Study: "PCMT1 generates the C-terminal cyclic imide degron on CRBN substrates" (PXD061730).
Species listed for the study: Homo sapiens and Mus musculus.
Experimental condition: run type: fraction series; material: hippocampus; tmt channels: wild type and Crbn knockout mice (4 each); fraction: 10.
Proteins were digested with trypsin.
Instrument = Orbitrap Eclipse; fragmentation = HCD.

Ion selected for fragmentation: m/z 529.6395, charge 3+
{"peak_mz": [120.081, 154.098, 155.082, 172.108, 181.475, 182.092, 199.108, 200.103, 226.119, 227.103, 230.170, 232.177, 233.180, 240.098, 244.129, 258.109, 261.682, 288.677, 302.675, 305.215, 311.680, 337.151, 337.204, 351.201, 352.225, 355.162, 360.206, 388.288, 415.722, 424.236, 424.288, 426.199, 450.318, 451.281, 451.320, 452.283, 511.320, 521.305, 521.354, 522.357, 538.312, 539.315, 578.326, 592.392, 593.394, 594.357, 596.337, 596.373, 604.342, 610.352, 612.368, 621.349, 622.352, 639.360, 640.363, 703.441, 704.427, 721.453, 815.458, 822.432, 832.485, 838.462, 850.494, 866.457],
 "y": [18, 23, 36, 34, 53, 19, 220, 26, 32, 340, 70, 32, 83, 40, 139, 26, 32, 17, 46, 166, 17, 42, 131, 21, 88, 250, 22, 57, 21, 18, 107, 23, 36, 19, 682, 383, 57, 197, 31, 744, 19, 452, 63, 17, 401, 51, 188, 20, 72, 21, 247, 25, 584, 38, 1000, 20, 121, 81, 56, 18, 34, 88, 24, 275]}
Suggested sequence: (tmtpro)-FSTPEQAAK(tmtpro)
Assignment confidence: firm
Modified residues: a TMTpro tag on the N-terminus and a TMTpro tag on K9
Calculated mass: 1585.8961 Da
Error: +0.4 ppm
Explained intensity: 81%
Backbone bonds with an ion: 8 of 8
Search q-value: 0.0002
Observed mass: 1585.897 Da
Order not shown by the fragments: none
Fragment assignments: 120.081 F immonium, 172.108 int(QA-CO), 199.108 int(TP), 200.103 int(QA), 227.103 int(PE), 240.098 int(EQ-H2O), 258.109 int(EQ), 261.682 y(2)(2+), 305.215 intact tag, 337.151 int(PEQ-H2O), 355.162 int(PEQ), 424.288 a(1), 426.199 int(PEQA), 451.320 y(1), 452.283 b(1), 511.320 a(2), 521.305 b(2)-H2O, 522.357 y(2), 539.315 b(2), 593.394 y(3), 612.368 a(3), 622.352 b(3)-H2O, 640.363 b(3), 703.441 y(4)-H2O, 704.427 y(4)-NH3, 721.453 y(4), 832.485 y(5)-H2O, 838.462 a(5), 850.494 y(5), 866.457 b(5)